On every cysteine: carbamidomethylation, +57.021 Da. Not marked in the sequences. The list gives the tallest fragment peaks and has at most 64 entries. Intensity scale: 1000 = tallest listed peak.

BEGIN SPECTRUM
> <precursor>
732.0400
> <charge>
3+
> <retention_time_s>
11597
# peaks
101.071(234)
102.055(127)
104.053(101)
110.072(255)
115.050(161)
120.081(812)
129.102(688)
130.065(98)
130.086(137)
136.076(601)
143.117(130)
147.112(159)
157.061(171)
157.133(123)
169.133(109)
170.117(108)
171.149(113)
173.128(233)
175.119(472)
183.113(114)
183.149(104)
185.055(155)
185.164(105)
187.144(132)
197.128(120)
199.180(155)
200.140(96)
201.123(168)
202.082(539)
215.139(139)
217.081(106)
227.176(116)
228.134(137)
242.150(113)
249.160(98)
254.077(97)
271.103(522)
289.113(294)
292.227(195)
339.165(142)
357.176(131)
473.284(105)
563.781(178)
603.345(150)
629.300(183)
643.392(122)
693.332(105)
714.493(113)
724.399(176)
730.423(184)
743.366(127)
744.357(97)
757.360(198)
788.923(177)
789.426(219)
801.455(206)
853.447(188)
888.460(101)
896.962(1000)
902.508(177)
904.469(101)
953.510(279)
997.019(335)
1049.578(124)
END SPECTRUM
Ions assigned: {"175.119": "y(1) +R", "473.284": "y(4) +ANL", "643.392": "y(6) +GI", "730.423": "y(7) +S", "801.455": "y(8) +A", "902.508": "y(9) +T", "1049.578": "y(10) +F", "603.345": "y(11)²⁺ +R", "724.399": "y(13)²⁺ +LE", "788.923": "y(14)²⁺ +E", "853.447": "y(15)²⁺ +E", "896.962": "y(16)²⁺ +S", "953.510": "y(17)²⁺ +I", "997.019": "y(18)²⁺ +S", "202.082": "b(2) +SN", "289.113": "b(3) +S", "888.460": "y(16)-NH3²⁺", "185.055": "b(2)-NH3", "271.103": "b(3)-H2O", "173.128": "internal SI-CO", "183.113": "internal SI-H2O", "200.140": "internal NL-CO", "201.123": "internal SI", "217.081": "internal SE", "228.134": "internal NL", "242.150": "internal GIA", "102.055": "Imm-E", "120.081": "Imm-F", "789.426": "y(14)²⁺+i"}
Candidates:
1) SNSISEELERFTASGIANLR (99%)
Modified residues: none; Elemental formula: C92H152N28O34; Calculated mass: 2193.1026 Da; Mass error: -2.0 ppm; Intensity explained: 56%; Organism: Homo sapiens

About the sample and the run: Biological source: Homo sapiens. Sample conditions: material: peripheral blood mononuclear cells; treatment: inflammatory stimulation; extract: nuclear proteins; method: Q Exactive LC-MS/MS. The protease used was trypsin. The spectra were recorded with HCD fragmentation.